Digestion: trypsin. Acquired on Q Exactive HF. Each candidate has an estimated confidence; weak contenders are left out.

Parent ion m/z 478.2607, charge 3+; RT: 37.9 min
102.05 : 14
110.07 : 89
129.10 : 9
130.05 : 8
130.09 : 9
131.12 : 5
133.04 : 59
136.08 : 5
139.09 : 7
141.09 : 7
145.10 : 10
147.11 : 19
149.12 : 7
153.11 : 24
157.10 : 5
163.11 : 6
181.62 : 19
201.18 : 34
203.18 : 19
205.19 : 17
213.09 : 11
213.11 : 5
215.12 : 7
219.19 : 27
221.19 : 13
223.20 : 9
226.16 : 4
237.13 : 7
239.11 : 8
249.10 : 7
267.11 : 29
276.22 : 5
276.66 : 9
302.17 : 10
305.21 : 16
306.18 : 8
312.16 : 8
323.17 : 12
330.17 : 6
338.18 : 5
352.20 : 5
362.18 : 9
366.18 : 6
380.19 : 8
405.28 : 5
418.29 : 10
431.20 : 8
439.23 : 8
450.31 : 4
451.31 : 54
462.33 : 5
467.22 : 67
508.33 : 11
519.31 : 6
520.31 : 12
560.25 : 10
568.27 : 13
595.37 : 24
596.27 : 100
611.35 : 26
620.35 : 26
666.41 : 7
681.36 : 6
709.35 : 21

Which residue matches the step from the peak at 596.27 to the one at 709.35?
The spacing of 113.08 matches leucine or isoleucine (L/I), whose residue mass is 113.08.

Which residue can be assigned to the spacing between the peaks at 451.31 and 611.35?
Taking the difference yields 160.04, in agreement with cysteine (C) with carbamidomethylation, residue mass 160.03.

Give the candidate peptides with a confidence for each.
[+42.0106]-STVHEILC[+57.0215]K[+304.2054]
Posterior probability: 99%

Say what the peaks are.
102.05	a1
110.07	Imm-H
130.05	b1
133.04	Imm-C(cam)
213.09	b2-H2O
226.16	y1²⁺
237.13	internal VH
239.11	internal HE-CO
249.10	internal HE-H2O
267.11	internal HE
306.18	y2²⁺
312.16	b3-H2O
330.17	b3
338.18	internal TVH
362.18	internal HEI-H2O
366.18	internal VHE
380.19	internal HEI
439.23	a4
451.31	y1
467.22	b4
568.27	a5
596.27	b5
611.35	y2
709.35	b6

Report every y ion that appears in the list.
y1 and y2.

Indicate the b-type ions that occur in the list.
b1, b3, b4, b5 and b6.

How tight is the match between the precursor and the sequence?
Expected m/z 478.2639; deviation -6.7 ppm.

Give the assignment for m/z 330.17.
Ion b3 is the peak at m/z 330.17: the first 3 residues (STV), charge 1+.